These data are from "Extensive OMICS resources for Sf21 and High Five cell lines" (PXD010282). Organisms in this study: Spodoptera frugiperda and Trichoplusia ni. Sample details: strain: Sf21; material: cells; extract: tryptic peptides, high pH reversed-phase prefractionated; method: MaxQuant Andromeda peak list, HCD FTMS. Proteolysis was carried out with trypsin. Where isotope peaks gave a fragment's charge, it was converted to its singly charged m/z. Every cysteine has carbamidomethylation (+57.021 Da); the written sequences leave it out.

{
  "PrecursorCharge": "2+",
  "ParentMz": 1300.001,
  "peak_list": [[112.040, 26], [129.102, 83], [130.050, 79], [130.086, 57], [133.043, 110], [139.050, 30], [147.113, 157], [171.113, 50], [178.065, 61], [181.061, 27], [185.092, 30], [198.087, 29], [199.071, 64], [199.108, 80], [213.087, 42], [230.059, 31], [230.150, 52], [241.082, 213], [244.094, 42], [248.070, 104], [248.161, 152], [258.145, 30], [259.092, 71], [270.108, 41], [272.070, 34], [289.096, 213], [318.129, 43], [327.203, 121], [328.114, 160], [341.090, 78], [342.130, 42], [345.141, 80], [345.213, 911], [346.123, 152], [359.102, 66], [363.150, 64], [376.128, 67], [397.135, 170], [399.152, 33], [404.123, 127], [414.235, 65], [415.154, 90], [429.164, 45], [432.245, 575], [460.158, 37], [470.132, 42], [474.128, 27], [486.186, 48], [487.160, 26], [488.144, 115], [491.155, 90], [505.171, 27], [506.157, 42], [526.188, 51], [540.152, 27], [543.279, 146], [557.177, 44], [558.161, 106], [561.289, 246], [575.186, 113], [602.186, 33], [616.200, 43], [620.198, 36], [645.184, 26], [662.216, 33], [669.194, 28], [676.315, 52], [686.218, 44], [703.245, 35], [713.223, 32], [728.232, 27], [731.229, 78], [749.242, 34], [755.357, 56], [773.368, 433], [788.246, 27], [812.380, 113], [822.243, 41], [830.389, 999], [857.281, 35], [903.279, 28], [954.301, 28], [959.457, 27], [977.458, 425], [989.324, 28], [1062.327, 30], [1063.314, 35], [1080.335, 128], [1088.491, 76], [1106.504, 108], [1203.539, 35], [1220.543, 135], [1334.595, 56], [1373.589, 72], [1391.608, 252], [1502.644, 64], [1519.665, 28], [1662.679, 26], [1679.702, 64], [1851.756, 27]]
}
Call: [Acetyl]-SESCQDGNCQGNNEFGPDESPTK
How sure: very strong, 99%
Mods: acetylation on the N-terminus | Monoisotopic mass: 2597.9871 Da | Explained intensity: 82% | Backbone bonds with an ion: 20 of 22 | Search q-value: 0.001 | Precursor neutral mass: 2597.987 Da | Residues the ladder does not order: Q5-D6, G7-N8
Peak annotations: 147.113 -> y1 | 248.161 -> y2 | 345.213 -> y3 | 432.245 -> y4 | 561.289 -> y5 | 676.315 -> y6 | 773.368 -> y7 | 830.389 -> y8 | 977.458 -> y9 | 1106.504 -> y10 | 1220.543 -> y11 | 1334.595 -> y12 | 1391.608 -> y13 | 1519.665 -> y14 | 1679.702 -> y15 | 130.050 -> b1 | 259.092 -> b2 | 346.123 -> b3 | 506.157 -> b4 | 749.242 -> b6 | 1080.335 -> b9 | 129.102 -> y1-18 | 130.086 -> y1-17 | 230.150 -> y2-18 | 327.203 -> y3-18 | 414.235 -> y4-18 | 543.279 -> y5-18 | 755.357 -> y7-18 | 812.380 -> y8-18 | 1088.491 -> y10-18 | 1373.589 -> y13-18 | 1502.644 -> y14-17 | 1662.679 -> y15-17 | 241.082 -> b2-18 | 328.114 -> b3-18 | 488.144 -> b4-18 | 616.200 -> b5-18 | 731.229 -> b6-18 | 788.246 -> b7-18 | 903.279 -> b8-17 | 1062.327 -> b9-18 | 1063.314 -> b9-17 | 318.129 -> a3 | 171.113 -> int PT-28 | 185.092 -> int SP | 199.108 -> int PT | 213.087 -> int PD | 230.059 -> int SC-18 | 244.094 -> int QD | 248.070 -> int SC | 270.108 -> int GPD | 289.096 -> int CQ | 342.130 -> int PDE | 376.128 -> int SCQ | 399.152 -> int GPDE | 404.123 -> int CQD | 415.154 -> int QDGN | 429.164 -> int PDES | 460.158 -> int GNCQ | 491.155 -> int SCQD | 505.171 -> int ESCQ | 133.043 -> C(cam) immonium